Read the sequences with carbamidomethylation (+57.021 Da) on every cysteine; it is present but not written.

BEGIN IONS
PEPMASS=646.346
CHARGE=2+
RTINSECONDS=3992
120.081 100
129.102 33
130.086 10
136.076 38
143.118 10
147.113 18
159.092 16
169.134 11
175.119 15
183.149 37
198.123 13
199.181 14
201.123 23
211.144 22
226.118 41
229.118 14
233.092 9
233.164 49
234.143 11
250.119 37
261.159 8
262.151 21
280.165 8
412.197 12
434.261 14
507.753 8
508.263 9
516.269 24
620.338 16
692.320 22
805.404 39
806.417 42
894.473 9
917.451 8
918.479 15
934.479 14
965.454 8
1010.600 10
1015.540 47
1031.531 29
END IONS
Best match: FLPQWWSLSK
P(correct): 99%
PTMs: none; Chemical formula: C65H90N14O14; Monoisotopic mass: 1290.6761 Da; Intensity explained: 62%; Cleavages seen: 7 of 9
Peak identities:
120.08 → Imm-F
129.10 → y(1)-H2O
130.09 → y(1)-NH3
147.11 → y(1)
159.09 → Imm-W
183.15 → int. LP-CO
198.12 → int. PQ-CO
201.12 → int. SL
211.14 → int. LP
226.12 → int. PQ
233.16 → a(2)
234.14 → y(2)
261.16 → b(2)
412.20 → int. PQW
434.26 → y(4)
507.75 → y(8)-NH3++
516.27 → y(8)++
620.34 → y(5)
806.42 → y(6)
917.45 → y(7)-NH3
934.48 → y(7)
1031.53 → y(8)

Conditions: Conditions of this sample: organism: Metallosphaera javensis; material: whole cells; treatment: none (host monoculture). Cleaved with trypsin. MS/MS on Orbitrap Exploris 480, fragmentation by HCD.